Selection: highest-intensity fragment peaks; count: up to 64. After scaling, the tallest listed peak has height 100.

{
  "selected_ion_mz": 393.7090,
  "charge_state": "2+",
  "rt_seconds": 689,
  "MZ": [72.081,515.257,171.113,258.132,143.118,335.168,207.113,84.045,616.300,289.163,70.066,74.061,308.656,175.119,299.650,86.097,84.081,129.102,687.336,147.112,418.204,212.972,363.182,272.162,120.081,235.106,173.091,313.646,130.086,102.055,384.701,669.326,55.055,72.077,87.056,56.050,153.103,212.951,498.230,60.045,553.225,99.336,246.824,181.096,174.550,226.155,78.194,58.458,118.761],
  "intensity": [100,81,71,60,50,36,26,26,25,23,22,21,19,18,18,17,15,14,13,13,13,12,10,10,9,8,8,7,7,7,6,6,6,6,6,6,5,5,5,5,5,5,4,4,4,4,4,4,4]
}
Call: VATPENR
Reliability: very high, 99%
Lower-ranked matches: -
PTMs: none | Elemental formula: C32H55N11O12 | Monoisotopic mass: 785.4032 Da | Share of listed intensity explained: 76% | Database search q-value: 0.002 | Measured neutral mass: 785.403 Da | Specificity: one end was not made by the enzyme
What each peak is: 70.066 -> immonium P | 72.081 -> immonium V | 74.061 -> immonium T | 84.045 -> immonium E-H2O | 87.056 -> immonium N | 102.055 -> immonium E | 143.118 -> a2 | 153.103 -> b2-H2O | 171.113 -> b2 | 173.091 -> int(AT) | 175.119 -> y1 | 258.132 -> y4++ | 272.162 -> b3 | 289.163 -> y2 | 299.650 -> y5-H2O++ | 308.656 -> y5++ | 335.168 -> y6-H2O++ | 384.701 -> prec-H2O++ | 418.204 -> y3 | 498.230 -> y4-NH3 | 515.257 -> y4 | 616.300 -> y5 | 669.326 -> y6-H2O | 687.336 -> y6

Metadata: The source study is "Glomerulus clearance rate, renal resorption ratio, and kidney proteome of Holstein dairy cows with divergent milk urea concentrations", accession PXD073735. The analysed material came from Bos taurus. Conditions of this sample: strain: German Holstein; material: kidney cortex and medulla; medium: total mixed ration, 15% crude protein. Enzymatic digestion was performed using trypsin. Instrument of acquisition: Q Exactive HF.